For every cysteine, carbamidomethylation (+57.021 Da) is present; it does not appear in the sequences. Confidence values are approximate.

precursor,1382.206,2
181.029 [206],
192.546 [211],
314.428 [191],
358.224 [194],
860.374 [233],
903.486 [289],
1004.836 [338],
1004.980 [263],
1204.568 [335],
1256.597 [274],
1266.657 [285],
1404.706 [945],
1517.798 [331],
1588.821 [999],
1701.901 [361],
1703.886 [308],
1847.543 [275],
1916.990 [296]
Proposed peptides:
* GAETTFLQDVIALSIADDASSAELLGR (0.60)
Precursor neutral mass: 2762.397 Da
Explained peaks: 1588.821 [y16]; 1404.706 [y14]; 1701.901 [y17]; 1204.568 [y12]; 1517.798 [y15]; 903.486 [y9]

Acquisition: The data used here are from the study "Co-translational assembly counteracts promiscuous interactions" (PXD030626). Material from Saccharomyces cerevisiae was analysed. The sample: material: affinity pull-down eluate. Protease: trypsin. For these measurements the instrument was Orbitrap Fusion Lumos. Peaks come from MaxQuant's processed lists, in which most multiply charged fragments are given as 1+.